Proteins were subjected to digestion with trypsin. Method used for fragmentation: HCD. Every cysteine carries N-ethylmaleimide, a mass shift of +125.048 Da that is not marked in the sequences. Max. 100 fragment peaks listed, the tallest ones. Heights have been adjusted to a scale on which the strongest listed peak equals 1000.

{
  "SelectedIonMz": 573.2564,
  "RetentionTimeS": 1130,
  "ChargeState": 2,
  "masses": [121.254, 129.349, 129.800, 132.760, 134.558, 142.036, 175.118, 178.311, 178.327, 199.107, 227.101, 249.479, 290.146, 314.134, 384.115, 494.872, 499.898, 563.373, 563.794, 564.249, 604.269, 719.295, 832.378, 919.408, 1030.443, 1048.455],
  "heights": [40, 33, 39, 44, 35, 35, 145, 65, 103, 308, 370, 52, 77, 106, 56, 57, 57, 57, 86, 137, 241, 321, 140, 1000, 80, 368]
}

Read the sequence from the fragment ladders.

The precursor at m/z 573.2564 with charge 2+ has a neutral mass of 1144.498 Da.

y ions: C-terminus first, starting mass water plus a proton (19.018):
y1 175.118: +156.100 = R
y2 290.146: +115.028 = D
y ion 604.269: +314.123 = possibly Q + W (order not shown)
y ion 719.295: +115.026 = D
y ion 832.378: +113.083 = L/I
y ion 919.408: +87.030 = S
y ion 1048.455: +129.047 = E
Gap between the last y ion and the whole peptide (MH+): 97.05 = P

Stepping through the b ions from the N-terminus, beginning from a proton (1.007):
b2 227.101: +226.094 = possibly E + P (order not shown)
b3 314.134: +87.033 = S

These singly charged ions give only part of the sequence: PESLD<gap 314.123>DR. Leu and Ile weigh the same, so both are written L.

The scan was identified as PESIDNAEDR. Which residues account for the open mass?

NAE weighs 314.123, for the gap of 314.123.
The whole peptide comes to 1144.500 Da, against 1144.498 measured.

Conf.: 99%
Annotated peaks:
| m/z | ion |
|---|---|
| 175.118 | y_1+ |
| 199.107 | a_2+ |
| 227.101 | b_2+ |
| 290.146 | y_2+ |
| 314.134 | b_3+ |
| 564.249 | precursor-H2O++ |
| 604.269 | y_5+ |
| 719.295 | y_6+ |
| 832.378 | y_7+ |
| 919.408 | y_8+ |
| 1030.443 | y_9-H2O+ |
| 1048.455 | y_9+ |